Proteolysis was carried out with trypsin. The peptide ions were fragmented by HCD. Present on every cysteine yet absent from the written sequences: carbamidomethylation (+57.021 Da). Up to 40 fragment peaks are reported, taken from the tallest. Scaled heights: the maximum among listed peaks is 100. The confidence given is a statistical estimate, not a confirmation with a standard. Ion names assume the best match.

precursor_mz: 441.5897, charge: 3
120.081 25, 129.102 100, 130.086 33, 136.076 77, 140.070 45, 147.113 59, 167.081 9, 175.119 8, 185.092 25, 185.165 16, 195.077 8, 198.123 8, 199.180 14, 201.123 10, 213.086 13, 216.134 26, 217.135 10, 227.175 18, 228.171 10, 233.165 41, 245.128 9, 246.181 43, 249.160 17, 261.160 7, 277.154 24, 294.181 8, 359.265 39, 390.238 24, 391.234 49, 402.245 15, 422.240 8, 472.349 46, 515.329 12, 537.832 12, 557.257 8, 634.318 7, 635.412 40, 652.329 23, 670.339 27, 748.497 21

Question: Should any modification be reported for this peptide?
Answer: No, nothing to report.

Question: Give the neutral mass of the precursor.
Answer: 1321.747 Da, found by subtracting 1.00728 from the m/z and multiplying the difference by 3.

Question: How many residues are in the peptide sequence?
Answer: Residue count: 11.

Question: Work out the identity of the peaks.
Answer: y1-H2O at 129.102, y1-NH3 at 130.086, imm. Y at 136.076, y1 at 147.113, internal SK-H2O at 198.123, internal LL-CO at 199.180, b2-H2O at 213.086, internal SK at 216.134, internal LL at 227.175, y2-H2O at 228.171, y2 at 246.181, internal IY-CO at 249.160, internal IY at 277.154, y3 at 359.265, internal IYL at 390.238, y4 at 472.349, y9-H2O++ at 537.832, b5-H2O at 557.257, y5 at 635.412, b6-H2O at 670.339, y6 at 748.497

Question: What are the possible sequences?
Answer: ETESKIYLLVK
Estimated confidence: almost certain, 99%

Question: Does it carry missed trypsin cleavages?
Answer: 1 (after K5).

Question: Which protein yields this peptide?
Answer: Collectin-11 (COLEC11, Q9BWP8), residues 148 to 158.